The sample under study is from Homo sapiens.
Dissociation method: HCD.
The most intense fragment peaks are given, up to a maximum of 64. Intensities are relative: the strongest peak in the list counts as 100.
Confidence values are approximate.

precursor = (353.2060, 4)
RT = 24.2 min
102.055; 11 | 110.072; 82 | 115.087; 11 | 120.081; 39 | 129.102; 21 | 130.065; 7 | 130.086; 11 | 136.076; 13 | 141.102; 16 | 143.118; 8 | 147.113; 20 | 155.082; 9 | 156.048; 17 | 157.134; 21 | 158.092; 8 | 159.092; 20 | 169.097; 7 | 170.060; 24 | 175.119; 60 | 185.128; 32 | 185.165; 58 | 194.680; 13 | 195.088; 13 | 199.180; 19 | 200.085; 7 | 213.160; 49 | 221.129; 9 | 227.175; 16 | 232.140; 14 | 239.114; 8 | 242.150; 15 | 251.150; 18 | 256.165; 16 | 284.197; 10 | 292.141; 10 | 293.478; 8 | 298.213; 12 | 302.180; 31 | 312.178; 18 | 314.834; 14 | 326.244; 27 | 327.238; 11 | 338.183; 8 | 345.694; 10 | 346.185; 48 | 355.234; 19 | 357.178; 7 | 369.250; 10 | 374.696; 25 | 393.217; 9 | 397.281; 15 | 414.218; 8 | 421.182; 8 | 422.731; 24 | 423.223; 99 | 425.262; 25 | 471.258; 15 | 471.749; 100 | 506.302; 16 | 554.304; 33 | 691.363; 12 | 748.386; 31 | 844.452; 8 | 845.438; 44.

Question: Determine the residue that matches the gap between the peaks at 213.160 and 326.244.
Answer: The separation is 113.084, consistent with leucine or isoleucine (L/I) at residue mass 113.084.

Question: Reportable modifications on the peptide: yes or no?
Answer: Yes, the peptide is modified: deamidation on Q10.

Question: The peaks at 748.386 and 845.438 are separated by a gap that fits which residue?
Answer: A gap of 97.052 fits proline (P), residue mass 97.053.

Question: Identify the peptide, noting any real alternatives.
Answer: VLLAAPPGHQ[Deamidated]LHR
Posterior probability: 0.99
Lower-ranked matches: -

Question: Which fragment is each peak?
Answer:
110.072 → imm H
141.102 → internal-AP-CO
155.082 → internal-PG
157.134 → internal-LA-CO
158.092 → y1-NH3
169.097 → internal-AP
175.119 → y1
185.128 → internal-LA
185.165 → a2
195.088 → internal-GH
199.180 → internal-LL-CO
213.160 → b2
227.175 → internal-LL
251.150 → internal-LH
256.165 → internal-LAA
292.141 → internal-PGH
298.213 → internal-LLA
312.178 → y2
314.834 → y8(3+)
326.244 → b3
346.185 → y5(2+)
369.250 → internal-LLAA
374.696 → y6(2+)
397.281 → b4
421.182 → internal-PGHQ[Deamidated]
423.223 → y7(2+)
425.262 → y3
471.749 → y8(2+)
554.304 → y4
691.363 → y5
748.386 → y6
845.438 → y7